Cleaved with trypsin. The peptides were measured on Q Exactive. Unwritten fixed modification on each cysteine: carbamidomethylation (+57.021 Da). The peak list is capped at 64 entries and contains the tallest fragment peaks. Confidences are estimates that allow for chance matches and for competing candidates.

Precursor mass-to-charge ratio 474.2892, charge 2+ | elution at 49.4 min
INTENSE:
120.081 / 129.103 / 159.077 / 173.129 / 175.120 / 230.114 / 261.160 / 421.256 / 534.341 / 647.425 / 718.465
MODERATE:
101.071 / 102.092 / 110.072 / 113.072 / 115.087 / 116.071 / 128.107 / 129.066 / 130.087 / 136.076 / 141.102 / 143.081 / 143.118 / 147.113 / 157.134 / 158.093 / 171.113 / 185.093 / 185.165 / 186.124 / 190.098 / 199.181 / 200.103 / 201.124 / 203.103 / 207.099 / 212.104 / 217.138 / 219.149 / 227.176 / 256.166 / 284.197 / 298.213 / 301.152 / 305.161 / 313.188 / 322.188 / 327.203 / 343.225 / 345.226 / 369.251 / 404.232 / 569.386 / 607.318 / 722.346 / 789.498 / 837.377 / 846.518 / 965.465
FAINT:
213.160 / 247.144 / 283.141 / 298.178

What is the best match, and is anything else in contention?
{"TGAALIVFR": "secure, 99%"}

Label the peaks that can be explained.
101.071 internal-GA-CO | 115.087 internal-AA-CO | 120.081 imm F | 129.066 internal-GA | 143.081 internal-AA | 158.093 y1-NH3 | 159.077 b2 | 175.120 y1 | 185.165 internal-IV-CO | 199.181 internal-LI-CO | 200.103 internal-GAA | 212.104 b3-H2O | 213.160 internal-IV | 219.149 internal-VF-CO | 227.176 internal-LI | 230.114 b3 | 247.144 internal-VF | 256.166 internal-AAL | 283.141 b4-H2O | 298.213 internal-ALI | 301.152 b4 | 305.161 y2-NH3 | 313.188 internal-GAAL | 322.188 y2 | 369.251 internal-AALI | 404.232 y3-NH3 | 421.256 y3 | 534.341 y4 | 647.425 y5 | 718.465 y6 | 789.498 y7 | 846.518 y8

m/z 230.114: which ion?
The peak at m/z 230.114 is the ion b3, which here means the first 3 residues (TGA), charge 1+.

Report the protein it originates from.
Uncharacterized protein TP-0789 domain-containing protein (HMPREF9195_01203, A0AA87NMH0, Treponema medium), residues 74 to 82.

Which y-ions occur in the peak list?
y1, y2, y3, y4, y5, y6, y7 and y8.